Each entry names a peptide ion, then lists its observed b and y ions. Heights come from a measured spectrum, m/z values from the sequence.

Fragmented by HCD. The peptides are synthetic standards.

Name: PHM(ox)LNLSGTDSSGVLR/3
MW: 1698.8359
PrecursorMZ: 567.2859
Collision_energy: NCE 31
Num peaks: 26
175.119 16 y1+
235.119 26 b2+
288.203 15 y2+
305.144 34 b5++
361.686 15 b6++
382.154 17 b3+
387.271 5 y3+
405.202 12 b7++
433.713 2 b8++
444.293 55 y4+
484.237 2 b9++
495.238 14 b4+
531.325 59 y5+
541.750 2 b10++
546.288 2 y11++
609.281 74 b5+
618.357 100 y6+
722.365 43 b6+
733.369 89 y14++
733.384 89 y7+
809.397 13 b7+
834.432 26 y8+
866.419 16 b8+
891.453 84 y9+
978.485 40 y10+
1091.569 2 y11+

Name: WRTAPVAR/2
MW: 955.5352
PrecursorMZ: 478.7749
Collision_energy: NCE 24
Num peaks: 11
175.119 77 y1+
306.666 11 b5++
343.188 35 b2+
385.735 15 y7++
442.277 12 y4+
444.235 9 b3+
513.314 17 y5+
515.273 15 b4+
614.362 100 y6+
711.394 53 b6+
782.431 79 b7+

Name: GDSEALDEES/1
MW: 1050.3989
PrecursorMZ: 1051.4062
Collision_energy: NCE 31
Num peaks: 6
460.167 100 b5+
573.251 80 b6+
663.283 39 y6+
688.278 37 b7+
817.321 86 b8+
946.364 52 b9+

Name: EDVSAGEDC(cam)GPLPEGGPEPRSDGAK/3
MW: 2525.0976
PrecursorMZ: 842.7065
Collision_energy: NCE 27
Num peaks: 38
147.113 3 y1+
245.077 53 b2+
275.171 21 y3+
344.145 16 b3+
365.696 6 y7++
390.198 1 y4+
431.177 6 b4+
477.230 2 y5+
478.743 4 y9++
502.214 5 b5+
507.254 4 y10++
535.765 18 y11++
559.236 3 b6+
600.286 3 y12++
648.813 93 y13++
688.278 3 b7+
705.355 3 y14++
730.384 17 y7+
753.881 24 y15++
782.392 38 y16++
803.305 2 b8+
862.407 46 y17++
919.921 43 y18++
956.480 5 y9+
963.336 2 b9+
984.442 16 y19++
1012.953 100 y20++
1020.357 2 b10+
1048.471 44 y21++
1070.522 14 y11+
1091.987 65 y22++
1141.521 8 y23++
1199.035 2 y24++
1199.565 5 y12+
1230.494 2 b12+
1296.618 27 y13+
1506.755 2 y15+
1563.776 2 y16+

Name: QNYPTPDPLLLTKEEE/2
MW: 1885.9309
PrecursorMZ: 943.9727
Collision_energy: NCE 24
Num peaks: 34
148.060 5 y1+
243.109 66 b2+
277.103 4 y2+
406.146 4 y3+
406.172 83 b3+
503.225 2 b4+
534.241 37 y4+
536.300 8 y9++
604.273 12 b5+
635.288 54 y5+
642.340 15 y11++
692.864 2 y12++
741.390 75 y13++
741.404 75 b13++
748.372 47 y6+
805.925 9 b14++
816.352 14 b7+
822.922 73 y14++
861.456 28 y7+
870.446 19 b15++
879.943 4 y15++
974.540 1 y8+
1026.489 5 b9+
1071.593 61 y9+
1139.573 10 b10+
1186.620 2 y10+
1252.657 7 b11+
1283.673 62 y11+
1353.705 6 b12+
1384.721 10 y12+
1481.773 100 y13+
1481.800 100 b13+
1644.837 16 y14+
1758.880 1 y15+

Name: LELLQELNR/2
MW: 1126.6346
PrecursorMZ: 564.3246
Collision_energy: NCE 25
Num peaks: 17
175.119 8 y1+
243.134 100 b2+
289.162 13 y2+
330.177 5 y5++
356.218 60 b3+
402.246 12 y3+
443.261 25 y7++
469.302 11 b4+
507.783 4 y8++
531.289 33 y4+
597.361 4 b5+
659.347 85 y5+
726.403 5 b6+
772.431 54 y6+
839.487 5 b7+
885.515 78 y7+
1014.558 12 y8+

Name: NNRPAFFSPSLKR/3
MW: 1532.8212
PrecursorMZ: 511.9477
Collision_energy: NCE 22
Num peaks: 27
175.119 4 y1+
229.093 2 b2+
277.146 3 b5++
300.695 72 y5++
303.214 1 y2+
344.211 38 y6++
350.680 12 b6++
385.194 4 b3+
416.298 4 y3+
417.745 20 y7++
424.214 35 b7++
467.730 57 b8++
491.279 5 y8++
503.330 9 y4+
516.257 2 b9++
553.284 12 b5+
559.773 1 b10++
575.324 4 y10++
600.383 100 y5+
653.375 9 y11++
680.362 1 b12++
687.415 35 y6+
700.353 35 b6+
710.396 4 y12++
834.483 8 y7+
847.421 22 b7+
934.453 20 b8+

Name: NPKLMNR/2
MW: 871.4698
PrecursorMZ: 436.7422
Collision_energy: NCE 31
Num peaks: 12
175.119 10 y1+
212.103 4 b2+
289.162 4 y2+
331.194 23 y5++
340.198 3 b3+
379.721 92 y6++
420.202 33 y3+
453.282 3 b4+
533.286 100 y4+
661.381 29 y5+
698.365 1 b6+
758.434 12 y6+

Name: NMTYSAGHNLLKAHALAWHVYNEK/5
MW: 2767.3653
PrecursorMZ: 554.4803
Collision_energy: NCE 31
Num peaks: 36
147.113 59 y1+
246.091 24 b2+
276.155 5 y2+
347.138 5 b3+
390.198 14 y3+
395.198 25 y6++
456.567 13 y11+++
480.246 12 y12+++
488.238 17 y7++
522.944 8 y13+++
523.756 9 y8++
553.262 50 y4+
560.639 5 y14+++
580.298 24 y9++
598.333 19 y15+++
615.817 17 y10++
636.348 42 y16+++
652.330 60 y5+
682.034 17 y17+++
684.346 24 y11++
701.041 21 y18+++
719.865 19 y12++
724.720 25 y19+++
739.378 21 b20+++
753.731 100 y20+++
783.912 18 y13++
789.389 32 y6+
805.399 5 b15++
808.085 12 y21+++
840.454 14 y14++
896.996 6 y15++
954.018 14 y16++
975.468 15 y7+
1046.505 13 y8+
1159.589 9 y9+
1230.627 6 y10+

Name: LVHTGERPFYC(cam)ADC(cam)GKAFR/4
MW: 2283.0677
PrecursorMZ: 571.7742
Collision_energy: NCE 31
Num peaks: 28
175.119 18 y1+
213.160 18 b2+
261.163 3 y4++
289.674 6 y5++
322.187 6 y2+
350.219 34 b3+
369.689 78 y6++
393.224 42 y3+
397.219 4 b7++
427.203 6 y7++
451.266 5 b4+
462.721 5 y8++
497.888 4 y12+++
521.319 8 y4+
578.341 23 y5+
600.812 4 b10++
611.943 47 y15+++
624.268 9 y10++
645.626 100 y16+++
680.827 5 b11++
691.312 76 y17+++
724.335 8 y18+++
738.372 21 y6+
746.329 11 y12++
853.398 9 y7+
917.412 13 y15++
924.436 7 y8+
967.935 18 y16++

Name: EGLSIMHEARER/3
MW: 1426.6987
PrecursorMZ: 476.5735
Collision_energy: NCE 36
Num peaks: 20
175.119 25 y1+
187.071 10 b2+
266.154 13 y4++
300.155 1 b3+
304.162 5 y2+
330.675 6 y5++
387.187 1 b4+
399.204 48 y6++
460.263 1 y3+
464.725 100 y7++
521.267 39 y8++
531.300 10 y4+
564.783 95 y9++
621.325 9 y10++
627.301 1 b11++
649.835 13 y11++
660.342 9 y5+
768.371 1 b7+
797.401 6 y6+
928.442 3 y7+

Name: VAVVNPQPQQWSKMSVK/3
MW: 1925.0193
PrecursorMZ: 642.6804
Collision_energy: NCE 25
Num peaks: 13
147.113 2 y1+
171.113 29 b2+
270.181 27 b3+
369.250 9 b4+
483.293 6 b5+
609.819 13 y10++
673.848 3 y11++
722.374 100 y12++
779.396 66 y13++
828.930 57 y14++
878.464 51 y15++
913.983 20 y16++
1218.630 11 y10+